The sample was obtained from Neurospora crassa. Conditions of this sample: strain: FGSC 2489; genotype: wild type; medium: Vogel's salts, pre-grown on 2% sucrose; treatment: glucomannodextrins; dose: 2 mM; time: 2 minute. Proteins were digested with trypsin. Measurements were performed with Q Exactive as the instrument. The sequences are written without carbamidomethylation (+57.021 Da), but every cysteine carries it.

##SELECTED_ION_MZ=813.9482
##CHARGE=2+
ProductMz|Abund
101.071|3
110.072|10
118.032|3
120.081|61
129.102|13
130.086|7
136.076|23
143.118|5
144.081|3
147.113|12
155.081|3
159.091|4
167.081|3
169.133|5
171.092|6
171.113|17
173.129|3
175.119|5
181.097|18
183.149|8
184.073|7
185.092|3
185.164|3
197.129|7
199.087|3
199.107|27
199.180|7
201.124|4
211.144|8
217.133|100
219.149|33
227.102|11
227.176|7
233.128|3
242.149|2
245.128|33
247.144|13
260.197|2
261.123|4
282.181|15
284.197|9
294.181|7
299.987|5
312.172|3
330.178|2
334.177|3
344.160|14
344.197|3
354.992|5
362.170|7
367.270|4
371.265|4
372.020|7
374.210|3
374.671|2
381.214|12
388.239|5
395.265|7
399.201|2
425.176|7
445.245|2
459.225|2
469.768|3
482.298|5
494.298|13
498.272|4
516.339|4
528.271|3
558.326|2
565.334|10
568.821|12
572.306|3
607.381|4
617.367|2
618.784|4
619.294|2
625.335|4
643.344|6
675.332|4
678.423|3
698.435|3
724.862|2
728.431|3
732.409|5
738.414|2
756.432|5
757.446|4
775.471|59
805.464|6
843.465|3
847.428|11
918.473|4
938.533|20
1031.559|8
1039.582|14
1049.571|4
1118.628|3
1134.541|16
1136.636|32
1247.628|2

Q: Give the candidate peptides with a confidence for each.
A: FVPFPTYPLALSFK (confidence 0.99)

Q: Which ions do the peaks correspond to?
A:
120.081,imm. F
129.102,y1-H2O
130.086,y1-NH3
136.076,imm. Y
147.113,y1
219.149,a2
247.144,b2
282.181,internal PLA
294.181,y2
344.160,internal PTY-H2O
344.197,b3
362.170,internal PTY
374.210,internal YPL
381.214,y3
388.239,y7++
395.265,internal PLAL
445.245,internal YPLA
459.225,internal PTYP
469.768,y8++
482.298,internal PLALS
494.298,y4
565.334,y5
568.821,y10++
572.306,internal PTYPL
643.344,internal PTYPLA
678.423,y6
775.471,y7
938.533,y8
1039.582,y9
1118.628,y10-H2O
1136.636,y10

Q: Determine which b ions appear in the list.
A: b2 and b3.

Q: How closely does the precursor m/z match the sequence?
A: Calculated m/z 813.9502 implies an error of -2.4 ppm.

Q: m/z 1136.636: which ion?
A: m/z 1136.636 is assigned as y10, that is, the last 10 residues (PTYPLALSFK), charge 1+.

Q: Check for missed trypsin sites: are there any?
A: None.